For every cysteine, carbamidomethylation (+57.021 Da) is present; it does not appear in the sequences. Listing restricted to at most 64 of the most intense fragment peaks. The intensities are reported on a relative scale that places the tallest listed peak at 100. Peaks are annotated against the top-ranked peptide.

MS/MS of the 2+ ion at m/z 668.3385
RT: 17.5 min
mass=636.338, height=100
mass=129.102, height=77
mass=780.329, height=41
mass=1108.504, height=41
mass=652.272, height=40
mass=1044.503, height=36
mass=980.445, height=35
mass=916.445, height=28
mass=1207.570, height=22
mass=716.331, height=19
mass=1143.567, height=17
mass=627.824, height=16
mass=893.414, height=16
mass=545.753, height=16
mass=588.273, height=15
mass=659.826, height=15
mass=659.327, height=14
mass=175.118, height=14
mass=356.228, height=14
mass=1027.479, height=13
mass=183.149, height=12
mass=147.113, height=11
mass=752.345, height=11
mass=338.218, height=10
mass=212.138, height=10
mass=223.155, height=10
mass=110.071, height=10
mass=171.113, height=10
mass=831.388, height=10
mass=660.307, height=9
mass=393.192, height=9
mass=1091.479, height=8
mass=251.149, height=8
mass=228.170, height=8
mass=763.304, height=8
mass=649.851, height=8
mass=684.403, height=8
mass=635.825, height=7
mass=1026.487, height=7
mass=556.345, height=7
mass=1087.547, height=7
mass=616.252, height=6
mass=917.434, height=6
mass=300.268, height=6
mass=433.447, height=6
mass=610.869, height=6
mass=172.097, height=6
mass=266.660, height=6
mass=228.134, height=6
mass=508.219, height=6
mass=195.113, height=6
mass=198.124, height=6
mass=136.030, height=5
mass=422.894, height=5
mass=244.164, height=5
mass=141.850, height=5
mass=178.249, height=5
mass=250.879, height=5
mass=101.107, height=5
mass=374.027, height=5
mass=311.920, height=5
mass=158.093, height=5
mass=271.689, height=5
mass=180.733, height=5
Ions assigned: y1 = 175.118 | y3 = 393.192 | y4 = 508.219 | y6 = 652.272 | y7 = 780.329 | y8 = 893.414 | y9 = 980.445 | y10 = 1108.504 | y11 = 1207.570 | b2 = 228.170 | b3 = 356.228 | b5 = 556.345 | b6 = 684.403 | y1-NH3 = 158.093 | y6-CH4SO = 588.273 | y7-CH4SO = 716.331 | y7-NH3 = 763.304 | y9-CH4SO = 916.445 | y10-CH4SO = 1044.503 | y10-NH3 = 1091.479 | y11-CH4SO = 1143.567 | b3-H2O = 338.218 | a1 = 101.107 | parent-CH4SO++ = 636.338 | parent-H2O++ = 659.327 | parent-NH3++ = 659.826
Candidate: KVQSLQGSDM[+15.9949]AR
ID confidence: firm
Mods: oxidation on M10; Calculated monoisotopic mass: 1334.6612 Da; Mass error: +0.9 ppm; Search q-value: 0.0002; Precursor neutral mass: 1334.662 Da; Specificity: one end was not made by the enzyme; Residues whose order the peaks leave open: G7-S8, M10-A11

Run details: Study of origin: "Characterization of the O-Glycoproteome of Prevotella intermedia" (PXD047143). The material is from Prevotella intermedia ATCC 25611 = DSM 20706. Sample conditions: strain: ATCC 25611. The enzyme used for digestion was trypsin. Instrument | Orbitrap Fusion Lumos.